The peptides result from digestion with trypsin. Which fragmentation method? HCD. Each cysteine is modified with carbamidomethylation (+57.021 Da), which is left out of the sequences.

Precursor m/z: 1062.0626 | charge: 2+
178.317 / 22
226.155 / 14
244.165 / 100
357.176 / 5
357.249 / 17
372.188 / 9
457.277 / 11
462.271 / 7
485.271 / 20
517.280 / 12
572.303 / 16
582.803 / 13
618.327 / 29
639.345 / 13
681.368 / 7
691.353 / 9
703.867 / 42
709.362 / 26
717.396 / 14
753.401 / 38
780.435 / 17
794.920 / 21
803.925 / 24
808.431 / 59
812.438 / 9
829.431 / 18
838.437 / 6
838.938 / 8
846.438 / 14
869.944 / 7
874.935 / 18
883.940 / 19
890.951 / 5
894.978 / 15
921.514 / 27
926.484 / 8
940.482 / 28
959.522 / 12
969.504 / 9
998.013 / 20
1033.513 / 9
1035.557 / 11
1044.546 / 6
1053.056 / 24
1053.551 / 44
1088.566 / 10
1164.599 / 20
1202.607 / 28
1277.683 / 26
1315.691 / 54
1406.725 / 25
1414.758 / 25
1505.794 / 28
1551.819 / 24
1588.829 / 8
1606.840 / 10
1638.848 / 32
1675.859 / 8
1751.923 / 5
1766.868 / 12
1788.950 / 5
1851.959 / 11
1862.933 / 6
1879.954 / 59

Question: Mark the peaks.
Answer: y2-H2O (226.155), y2 (244.165), internal LNE (357.176), y3 (357.249), b4 (372.188), a5 (457.277), b5 (485.271), y4 (517.280), b6 (572.303), b11^2+ (582.803), y5 (618.327), b12^2+ (639.345), a7 (681.368), b7-H2O (691.353), b13^2+ (703.867), b7 (709.362), y6 (717.396), b14^2+ (753.401), a8 (780.435), b15-H2O^2+ (794.920), b15^2+ (803.925), b8 (808.431), y7 (846.438), b16-H2O^2+ (874.935), b16^2+ (883.940), b9 (921.514), b17^2+ (940.482), y8 (959.522), y17^2+ (969.504), y18^2+ (998.013), b10 (1035.557), parent-H2O^2+ (1053.056), parent-NH3^2+ (1053.551), y9 (1088.566), b11 (1164.599), y10 (1202.607), b12 (1277.683), y11 (1315.691), b13 (1406.725), y12 (1414.758), b14 (1505.794), y13 (1551.819), b15-H2O (1588.829), b15 (1606.840), y14 (1638.848), y15 (1751.923), b16 (1766.868), a17 (1851.959), b17-NH3 (1862.933), b17 (1879.954)

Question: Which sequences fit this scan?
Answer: KGGEISHVLNEIEVTCLPK
ID confidence: near certain, 99%
Alternative assignments: -